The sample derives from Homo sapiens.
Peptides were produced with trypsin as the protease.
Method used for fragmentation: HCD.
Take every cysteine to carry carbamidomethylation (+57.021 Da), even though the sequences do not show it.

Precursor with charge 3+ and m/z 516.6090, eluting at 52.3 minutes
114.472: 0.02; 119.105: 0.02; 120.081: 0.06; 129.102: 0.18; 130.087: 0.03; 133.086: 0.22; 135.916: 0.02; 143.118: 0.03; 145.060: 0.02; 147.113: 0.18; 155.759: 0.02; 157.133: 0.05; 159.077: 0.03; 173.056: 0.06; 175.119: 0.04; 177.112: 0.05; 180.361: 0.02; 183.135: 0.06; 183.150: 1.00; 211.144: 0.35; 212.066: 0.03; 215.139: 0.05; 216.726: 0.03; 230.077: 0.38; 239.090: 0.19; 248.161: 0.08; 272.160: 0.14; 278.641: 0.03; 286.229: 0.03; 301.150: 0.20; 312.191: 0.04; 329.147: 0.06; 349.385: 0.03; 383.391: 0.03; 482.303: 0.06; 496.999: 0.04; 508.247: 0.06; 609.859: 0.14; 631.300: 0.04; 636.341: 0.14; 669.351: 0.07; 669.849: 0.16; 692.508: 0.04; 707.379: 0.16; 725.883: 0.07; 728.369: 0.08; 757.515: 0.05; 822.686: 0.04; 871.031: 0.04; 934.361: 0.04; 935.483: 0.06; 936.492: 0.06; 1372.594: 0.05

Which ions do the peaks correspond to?
147.113 -> y1 +K | 248.161 -> y2 +T | 508.247 -> y4 +EM | 636.341 -> y5 +K | 707.379 -> y6 +A | 935.483 -> y8 +DL | 669.351 -> y12²⁺ | 725.883 -> y13²⁺ +L | 211.144 -> b2 +PL | 312.191 -> b3 +T | 482.303 -> b5 +GL | 728.369 -> b7 +MD | 129.102 -> y1-H2O | 130.087 -> y1-NH3 | 183.150 -> a2 | 159.077 -> internal TG | 215.139 -> internal LT | 272.160 -> internal LTG | 936.492 -> y8 iso1

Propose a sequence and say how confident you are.
PLTGLMDLAKEMTK (confidence 99%)

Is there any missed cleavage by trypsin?
Yes: after K10 (1 in all).

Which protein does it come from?
Tubulinyl-Tyr carboxypeptidase 1 (VASH1, Q7L8A9), residues 149 to 162.